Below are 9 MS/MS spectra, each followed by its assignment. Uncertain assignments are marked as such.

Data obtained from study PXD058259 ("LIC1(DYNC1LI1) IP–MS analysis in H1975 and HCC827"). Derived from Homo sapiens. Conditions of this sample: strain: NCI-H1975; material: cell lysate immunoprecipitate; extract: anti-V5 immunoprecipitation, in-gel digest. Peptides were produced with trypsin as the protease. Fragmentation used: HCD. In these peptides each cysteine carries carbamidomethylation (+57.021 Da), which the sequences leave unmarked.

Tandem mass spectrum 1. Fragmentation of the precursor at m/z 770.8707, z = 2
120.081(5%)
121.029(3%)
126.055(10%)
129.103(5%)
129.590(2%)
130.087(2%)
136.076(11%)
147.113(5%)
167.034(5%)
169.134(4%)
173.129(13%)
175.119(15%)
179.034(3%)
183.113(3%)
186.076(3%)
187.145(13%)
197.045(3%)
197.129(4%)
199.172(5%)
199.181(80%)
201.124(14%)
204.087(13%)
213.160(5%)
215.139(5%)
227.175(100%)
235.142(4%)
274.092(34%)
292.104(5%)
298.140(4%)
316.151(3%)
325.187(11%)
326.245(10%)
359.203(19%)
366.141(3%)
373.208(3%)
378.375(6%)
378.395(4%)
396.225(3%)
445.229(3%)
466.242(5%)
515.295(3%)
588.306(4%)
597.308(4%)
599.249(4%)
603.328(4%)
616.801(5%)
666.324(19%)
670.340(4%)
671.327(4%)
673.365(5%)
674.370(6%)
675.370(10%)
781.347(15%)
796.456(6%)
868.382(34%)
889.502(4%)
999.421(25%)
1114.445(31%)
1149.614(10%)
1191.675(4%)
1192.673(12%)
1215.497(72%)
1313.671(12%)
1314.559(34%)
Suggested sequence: LLVTDMSDAEQYR
Probability correct: 0.99
Alternatives: nothing close
PTMs: none | Calculated monoisotopic mass: 1539.7239 Da | Error: +1.9 ppm | Source protein: Histone acetyltransferase type B catalytic subunit (HAT1, O14929)
Assignments: imm(Y) = 136.076 | int. VT-CO = 173.129 | y1 = 175.119 | int. VT-H2O = 183.113 | a2 = 199.181 | int. VT = 201.124 | int. LV = 213.160 | b2 = 227.175 | int. VTD-H2O = 298.140 | int. VTD = 316.151 | b3 = 326.245 | y3 = 466.242 | y10-H2O²⁺ = 599.249 | y5 = 666.324 | b6 = 673.365 | y6 = 781.347 | y7 = 868.382 | y8 = 999.421 | y9 = 1114.445 | y10 = 1215.497 | y11 = 1314.559

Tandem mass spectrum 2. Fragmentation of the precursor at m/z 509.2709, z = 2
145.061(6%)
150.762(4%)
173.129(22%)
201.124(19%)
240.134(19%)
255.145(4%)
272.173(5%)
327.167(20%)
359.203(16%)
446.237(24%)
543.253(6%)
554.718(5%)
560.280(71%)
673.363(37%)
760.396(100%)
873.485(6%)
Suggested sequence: GSISLNSSPR
Probability correct: 0.99
Alternatives: nothing close
PTMs: none | Calculated monoisotopic mass: 1016.5251 Da | Error: +2.1 ppm | Source protein: Mitogen-activated protein kinase kinase kinase 20 (MAP3K20, Q9NYL2)
Assignments: b2 = 145.061 | int. SI-CO = 173.129 | int. SI = 201.124 | b3-H2O = 240.134 | y2-NH3 = 255.145 | y2 = 272.173 | b4-H2O = 327.167 | y3 = 359.203 | y4 = 446.237 | y5-NH3 = 543.253 | y5 = 560.280 | y6 = 673.363 | y7 = 760.396 | y8 = 873.485

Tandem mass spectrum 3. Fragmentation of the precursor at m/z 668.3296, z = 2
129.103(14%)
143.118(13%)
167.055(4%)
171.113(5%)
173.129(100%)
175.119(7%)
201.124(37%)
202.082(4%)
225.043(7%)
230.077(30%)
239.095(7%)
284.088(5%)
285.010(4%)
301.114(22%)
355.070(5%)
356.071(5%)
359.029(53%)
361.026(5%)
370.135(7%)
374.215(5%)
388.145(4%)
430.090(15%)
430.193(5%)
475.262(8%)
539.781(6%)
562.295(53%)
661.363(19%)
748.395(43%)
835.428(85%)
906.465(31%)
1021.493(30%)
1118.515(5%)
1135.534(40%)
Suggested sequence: SINDASSVSTAQR
Probability correct: 0.99
Alternatives: nothing close
PTMs: none | Calculated monoisotopic mass: 1334.6426 Da | Error: +1.5 ppm | Source protein: Zinc finger protein 525 (ZNF525, Q8N782)
Assignments: a2 = 173.129 | y1 = 175.119 | b2 = 201.124 | int. ND-CO = 202.082 | int. ND = 230.077 | int. NDA = 301.114 | y3 = 374.215 | int. NDAS = 388.145 | b4 = 430.193 | y4 = 475.262 | y5 = 562.295 | y6 = 661.363 | y7 = 748.395 | y8 = 835.428 | y9 = 906.465 | y10 = 1021.493 | y11-NH3 = 1118.515 | y11 = 1135.534

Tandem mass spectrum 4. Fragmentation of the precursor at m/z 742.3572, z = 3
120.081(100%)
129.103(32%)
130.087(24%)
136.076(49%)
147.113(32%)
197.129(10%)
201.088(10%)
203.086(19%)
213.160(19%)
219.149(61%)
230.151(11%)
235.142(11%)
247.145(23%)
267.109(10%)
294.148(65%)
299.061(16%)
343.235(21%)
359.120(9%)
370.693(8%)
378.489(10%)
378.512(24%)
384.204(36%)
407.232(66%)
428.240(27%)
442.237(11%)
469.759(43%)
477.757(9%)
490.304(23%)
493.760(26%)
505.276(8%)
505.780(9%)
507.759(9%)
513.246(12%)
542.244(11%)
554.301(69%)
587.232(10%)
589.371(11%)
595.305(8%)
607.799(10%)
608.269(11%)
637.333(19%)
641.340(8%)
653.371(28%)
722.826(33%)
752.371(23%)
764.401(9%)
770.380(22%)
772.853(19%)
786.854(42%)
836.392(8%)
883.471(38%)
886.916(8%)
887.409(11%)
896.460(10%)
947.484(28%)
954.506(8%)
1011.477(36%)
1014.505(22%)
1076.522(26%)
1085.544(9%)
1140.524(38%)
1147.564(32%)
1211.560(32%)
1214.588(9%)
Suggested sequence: FVHEKEIMAEDDQVFLM[Oxidation]K
Probability correct: 0.99
Alternatives: nothing close
PTMs: oxidation on M17 | Calculated monoisotopic mass: 2224.0544 Da | Error: -2.1 ppm | Source protein: Cytoplasmic dynein 1 light intermediate chain 1 (DYNC1LI1, Q9Y6G9)
Assignments: imm(F) = 120.081 | y1-H2O = 129.103 | y1-NH3 = 130.087 | y1 = 147.113 | int. AE = 201.088 | int. MA = 203.086 | a2 = 219.149 | y2-CH4SO = 230.151 | b2 = 247.145 | int. HE = 267.109 | y2 = 294.148 | y3-CH4SO = 343.235 | int. DDQ = 359.120 | b3 = 384.204 | y3 = 407.232 | b7²⁺ = 442.237 | y4-CH4SO = 490.304 | b8²⁺ = 507.759 | b4 = 513.246 | y4 = 554.301 | y5-CH4SO = 589.371 | b10²⁺ = 607.799 | b5 = 641.340 | y5 = 653.371 | b12²⁺ = 722.826 | b6-H2O = 752.371 | y6-NH3 = 764.401 | b6 = 770.380 | b13²⁺ = 786.854 | b14²⁺ = 836.392 | b7 = 883.471 | y7 = 896.460 | y8-CH4SO = 947.484 | y8 = 1011.477 | b8 = 1014.505 | y9-CH4SO = 1076.522 | b9 = 1085.544 | y9 = 1140.524 | y10-CH4SO = 1147.564 | y10 = 1211.560 | b10 = 1214.588

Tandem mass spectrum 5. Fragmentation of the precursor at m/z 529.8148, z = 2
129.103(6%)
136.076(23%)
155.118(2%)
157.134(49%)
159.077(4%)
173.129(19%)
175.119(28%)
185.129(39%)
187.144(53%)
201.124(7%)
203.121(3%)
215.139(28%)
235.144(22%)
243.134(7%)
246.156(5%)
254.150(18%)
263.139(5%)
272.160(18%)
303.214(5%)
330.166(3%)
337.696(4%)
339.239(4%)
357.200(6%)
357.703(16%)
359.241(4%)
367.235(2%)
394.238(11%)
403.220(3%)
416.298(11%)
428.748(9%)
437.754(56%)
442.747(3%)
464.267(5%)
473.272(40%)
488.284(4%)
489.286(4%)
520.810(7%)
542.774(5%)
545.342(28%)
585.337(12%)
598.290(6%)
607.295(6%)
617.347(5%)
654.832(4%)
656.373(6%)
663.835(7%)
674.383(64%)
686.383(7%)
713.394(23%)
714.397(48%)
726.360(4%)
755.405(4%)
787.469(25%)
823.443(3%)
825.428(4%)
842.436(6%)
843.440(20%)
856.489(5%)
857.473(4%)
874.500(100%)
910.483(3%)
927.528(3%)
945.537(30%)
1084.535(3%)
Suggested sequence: LASLEELKR
Probability correct: 0.99
Alternatives: nothing close
PTMs: none | Calculated monoisotopic mass: 1057.6132 Da | Error: +1.8 ppm | Source protein: Desmoplakin (DSP, P15924)
Assignments: a2 = 157.134 | int. AS = 159.077 | int. SL-CO = 173.129 | y1 = 175.119 | b2 = 185.129 | int. SL = 201.124 | int. LE-CO = 215.139 | int. LE = 243.134 | b3-H2O = 254.150 | b3 = 272.160 | y2 = 303.214 | int. SLE = 330.166 | y5²⁺ = 337.696 | b4-H2O = 367.235 | y6²⁺ = 394.238 | y3 = 416.298 | y7-H2O²⁺ = 428.748 | y7²⁺ = 437.754 | y8-H2O²⁺ = 464.267 | y8²⁺ = 473.272 | parent-H2O²⁺ = 520.810 | y4 = 545.342 | y5-H2O = 656.373 | y5 = 674.383 | y6 = 787.469 | y7-H2O = 856.489 | y7-NH3 = 857.473 | y7 = 874.500 | y8-H2O = 927.528 | y8 = 945.537

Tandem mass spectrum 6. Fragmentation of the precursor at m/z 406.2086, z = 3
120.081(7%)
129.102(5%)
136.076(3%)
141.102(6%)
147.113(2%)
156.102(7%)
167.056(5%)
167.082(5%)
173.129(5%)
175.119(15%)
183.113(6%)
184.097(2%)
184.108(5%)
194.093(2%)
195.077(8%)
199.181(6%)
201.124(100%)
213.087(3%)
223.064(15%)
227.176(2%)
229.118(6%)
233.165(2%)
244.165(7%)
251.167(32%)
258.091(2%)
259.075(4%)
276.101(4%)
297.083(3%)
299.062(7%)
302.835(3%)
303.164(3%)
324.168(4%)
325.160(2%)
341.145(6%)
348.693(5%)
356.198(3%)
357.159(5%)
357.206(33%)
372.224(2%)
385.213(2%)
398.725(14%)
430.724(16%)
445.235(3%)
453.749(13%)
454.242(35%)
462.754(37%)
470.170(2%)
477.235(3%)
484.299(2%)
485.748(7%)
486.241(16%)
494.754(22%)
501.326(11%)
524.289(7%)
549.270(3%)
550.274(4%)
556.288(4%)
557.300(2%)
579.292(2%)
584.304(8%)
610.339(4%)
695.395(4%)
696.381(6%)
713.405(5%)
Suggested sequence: DIQM[Oxidation]PDGIRR
Probability correct: 0.99
Alternatives: nothing close
PTMs: oxidation on M4 | Calculated monoisotopic mass: 1215.6030 Da | Error: +0.8 ppm | Source protein: Cytoplasmic dynein 1 heavy chain 1 (DYNC1H1, Q14204)
Assignments: y1 = 175.119 | a2 = 201.124 | int. PD = 213.087 | b2 = 229.118 | y4²⁺ = 251.167 | int. QM[Oxidation] = 276.101 | y6-NH3²⁺ = 348.693 | y6²⁺ = 357.206 | y7-CH4SO²⁺ = 398.725 | y7²⁺ = 430.724 | y8-CH4SO²⁺ = 462.754 | y4-NH3 = 484.299 | y8-H2O²⁺ = 485.748 | y8-NH3²⁺ = 486.241 | y8²⁺ = 494.754 | y4 = 501.326 | y6-H2O = 695.395 | y6-NH3 = 696.381 | y6 = 713.405

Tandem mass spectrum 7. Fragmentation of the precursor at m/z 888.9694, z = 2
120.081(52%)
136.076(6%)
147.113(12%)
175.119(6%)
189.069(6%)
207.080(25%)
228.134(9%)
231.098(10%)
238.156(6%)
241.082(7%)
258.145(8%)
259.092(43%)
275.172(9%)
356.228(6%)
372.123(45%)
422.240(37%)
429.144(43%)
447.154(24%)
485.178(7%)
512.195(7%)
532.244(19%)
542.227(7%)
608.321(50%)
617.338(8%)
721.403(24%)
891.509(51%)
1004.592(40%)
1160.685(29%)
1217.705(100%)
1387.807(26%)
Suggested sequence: EEMGIGGVLGLLWFQK
Probability correct: 0.99
Alternatives: nothing close
PTMs: none | Calculated monoisotopic mass: 1775.9280 Da | Error: -2.1 ppm | Source protein: ATP-citrate synthase (ACLY, P53396)
Assignments: imm(F) = 120.081 | y1 = 147.113 | int. MG = 189.069 | int. GIG = 228.134 | a2 = 231.098 | b2-H2O = 241.082 | y2-NH3 = 258.145 | b2 = 259.092 | y2 = 275.172 | b3-H2O = 372.123 | y3 = 422.240 | b4-H2O = 429.144 | b4 = 447.154 | b5-H2O = 542.227 | y4 = 608.321 | y5 = 721.403 | y7 = 891.509 | y8 = 1004.592 | y10 = 1160.685 | y11 = 1217.705 | y13 = 1387.807

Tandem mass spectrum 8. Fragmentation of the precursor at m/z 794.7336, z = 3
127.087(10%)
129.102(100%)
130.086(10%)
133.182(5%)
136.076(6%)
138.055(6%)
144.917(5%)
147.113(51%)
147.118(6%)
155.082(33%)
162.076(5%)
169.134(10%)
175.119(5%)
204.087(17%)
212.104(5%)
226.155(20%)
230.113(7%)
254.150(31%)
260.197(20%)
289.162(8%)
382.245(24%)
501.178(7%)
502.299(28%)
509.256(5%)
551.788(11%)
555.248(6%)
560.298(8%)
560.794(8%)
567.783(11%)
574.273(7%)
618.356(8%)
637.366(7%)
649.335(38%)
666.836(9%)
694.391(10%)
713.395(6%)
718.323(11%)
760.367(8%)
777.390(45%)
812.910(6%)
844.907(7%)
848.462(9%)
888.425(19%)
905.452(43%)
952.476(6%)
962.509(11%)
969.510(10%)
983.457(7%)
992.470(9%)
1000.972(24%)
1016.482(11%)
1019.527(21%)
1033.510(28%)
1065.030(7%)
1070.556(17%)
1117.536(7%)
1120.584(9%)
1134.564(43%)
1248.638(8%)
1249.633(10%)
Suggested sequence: GPVKPTGGPGGGGTQTQQQM[Oxidation]NQLK
Probability correct: 0.99
Alternatives: nothing close
PTMs: oxidation on M20 | Calculated monoisotopic mass: 2381.1758 Da | Error: +1.3 ppm | Source protein: Probable ATP-dependent RNA helicase DDX6 (DDX6, P26196)
Assignments: a2 = 127.087 | y1-H2O = 129.102 | y1-NH3 = 130.086 | y1 = 147.113 | b2 = 155.082 | int. GGP = 212.104 | a3 = 226.155 | int. TQ = 230.113 | b3 = 254.150 | y2 = 260.197 | b4 = 382.245 | y4 = 502.299 | b14-H2O²⁺ = 551.788 | b14²⁺ = 560.794 | y9²⁺ = 567.783 | b7 = 637.366 | y5 = 649.335 | b16-NH3²⁺ = 666.836 | b8 = 694.391 | y6-CH4SO = 713.395 | y6-NH3 = 760.367 | y6 = 777.390 | y16-CH4SO²⁺ = 812.910 | y16²⁺ = 844.907 | b10 = 848.462 | y7-NH3 = 888.425 | y7 = 905.452 | b12 = 962.509 | y8-CH4SO = 969.510 | y20-NH3²⁺ = 992.470 | y20²⁺ = 1000.972 | y8-NH3 = 1016.482 | b13 = 1019.527 | y8 = 1033.510 | y21²⁺ = 1065.030 | y9-CH4SO = 1070.556 | y9-NH3 = 1117.536 | b14 = 1120.584 | y9 = 1134.564 | b15 = 1248.638 | b15 13C = 1249.633

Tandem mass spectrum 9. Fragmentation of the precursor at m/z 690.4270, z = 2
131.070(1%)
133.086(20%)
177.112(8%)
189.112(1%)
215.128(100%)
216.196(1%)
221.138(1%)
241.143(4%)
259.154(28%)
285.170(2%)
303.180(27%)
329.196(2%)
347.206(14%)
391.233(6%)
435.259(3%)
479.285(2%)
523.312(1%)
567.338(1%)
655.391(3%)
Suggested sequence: unidentified